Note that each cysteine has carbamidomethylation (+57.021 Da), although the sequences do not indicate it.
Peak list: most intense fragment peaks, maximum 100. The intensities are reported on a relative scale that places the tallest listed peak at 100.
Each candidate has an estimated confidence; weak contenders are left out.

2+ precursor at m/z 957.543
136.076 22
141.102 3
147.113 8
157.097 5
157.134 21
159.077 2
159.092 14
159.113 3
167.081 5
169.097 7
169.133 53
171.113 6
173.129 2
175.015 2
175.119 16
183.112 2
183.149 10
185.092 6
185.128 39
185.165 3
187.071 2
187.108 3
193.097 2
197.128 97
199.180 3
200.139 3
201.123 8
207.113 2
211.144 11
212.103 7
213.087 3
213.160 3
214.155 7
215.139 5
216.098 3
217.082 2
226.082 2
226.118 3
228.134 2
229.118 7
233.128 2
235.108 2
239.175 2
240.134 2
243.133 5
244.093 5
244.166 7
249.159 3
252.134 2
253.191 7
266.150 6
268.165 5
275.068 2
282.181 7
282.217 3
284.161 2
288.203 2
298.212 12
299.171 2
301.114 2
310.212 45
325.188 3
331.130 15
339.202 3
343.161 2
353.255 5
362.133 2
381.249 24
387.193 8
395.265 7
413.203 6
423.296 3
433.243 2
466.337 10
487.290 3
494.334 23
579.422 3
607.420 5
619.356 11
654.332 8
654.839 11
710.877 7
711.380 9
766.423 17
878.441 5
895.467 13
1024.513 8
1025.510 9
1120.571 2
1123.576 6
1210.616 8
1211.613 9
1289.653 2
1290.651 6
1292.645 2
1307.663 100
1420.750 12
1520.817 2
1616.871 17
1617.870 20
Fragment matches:
* 136.076 = immonium Y
* 157.134 = a2
* 175.119 = y1
* 185.128 = b2
* 266.150 = PSV-H2O internal
* 284.161 = PSV internal
* 288.203 = y2
* 298.212 = b3
* 310.212 = LPV internal
* 395.265 = b4
* 413.203 = PSVE internal
* 423.296 = LLPV internal
* 466.337 = a5
* 494.334 = b5
* 579.422 = a6
* 607.420 = b6
* 619.356 = y5
* 654.332 = y11++
* 654.839 = y11++ isotope
* 710.877 = y12++
* 711.380 = y12++ isotope
* 766.423 = y6
* 878.441 = y7-NH3
* 895.467 = y7
* 1024.513 = y8
* 1025.510 = y8 isotope
* 1123.576 = y9
* 1210.616 = y10
* 1211.613 = y10 isotope
* 1289.653 = y11-H2O
* 1307.663 = y11
* 1420.750 = y12
* 1616.871 = y14
* 1617.870 = y14 isotope
Suggested sequence: ALLPVLPSVEEFPYAIR - 99%
PTMs: none
Molecular formula: C92H144N20O24
Monoisotopic mass: 1913.0662 Da
Intensity explained: 53%
Bonds covered: 13 of 16
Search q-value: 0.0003
Precursor neutral mass: 1913.071 Da

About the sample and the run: Protease for the digest: trypsin. Measured on Q Exactive (HCD).